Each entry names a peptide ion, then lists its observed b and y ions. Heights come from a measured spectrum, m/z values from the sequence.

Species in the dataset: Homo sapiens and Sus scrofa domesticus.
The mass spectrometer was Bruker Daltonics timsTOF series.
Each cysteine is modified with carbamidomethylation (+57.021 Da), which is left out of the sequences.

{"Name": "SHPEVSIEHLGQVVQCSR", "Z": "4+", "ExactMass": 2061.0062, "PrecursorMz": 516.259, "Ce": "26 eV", "x": [225.0982, 226.1004, 262.1510, 319.1506, 322.1510, 422.1816, 451.1936, 467.2322, 508.7434, 550.2402, 550.2620, 565.2855, 592.3036, 593.7962, 637.2940, 649.3086, 657.8255, 707.3597, 713.3670, 748.3770, 750.3781, 756.8830, 756.8939, 806.4172, 870.9385, 879.4207, 919.4649, 933.4571, 1016.4796, 1046.5411, 1129.5636, 1183.6001, 1314.6437], "relInt": [13, 2, 11, 9, 3, 43, 5, 4, 13, 100, 12, 11, 7, 19, 6, 24, 53, 20, 10, 4, 2, 9, 7, 6, 2, 8, 4, 6, 3, 4, 5, 5, 4], "ann": ["b2", "b4++", "y2", "b6++", "b3", "y3", "b4", "y8++", "b9++", "y4", "b5", "b10++", "y10++", "b11++", "b6", "y5", "b12++", "b13++", "y12++", "y6", "b7", "y13++", "b14++", "y14++", "y15++", "b8", "y16++", "y8", "b9", "y9", "b10", "y10", "b12"]}

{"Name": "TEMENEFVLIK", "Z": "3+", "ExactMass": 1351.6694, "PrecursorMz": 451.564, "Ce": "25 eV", "x": [260.1969, 373.2809, 472.3493, 491.1806, 605.2236, 619.4178, 734.2662, 748.4603, 881.3345], "relInt": [100, 100, 87, 43, 82, 54, 54, 23, 66], "ann": ["y2", "y3", "y4", "b4", "b5", "y5", "b6", "y6", "b7"]}

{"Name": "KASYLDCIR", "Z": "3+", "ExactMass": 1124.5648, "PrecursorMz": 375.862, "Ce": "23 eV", "x": [287.1714, 288.2030, 448.2337, 450.2347, 563.2606, 563.3188, 676.3447, 678.3457, 838.3763, 839.4080], "relInt": [13, 15, 49, 23, 100, 7, 8, 7, 11, 7], "ann": ["b3", "y2", "y3", "b4", "y4", "b5", "y5", "b6", "b7", "y6"]}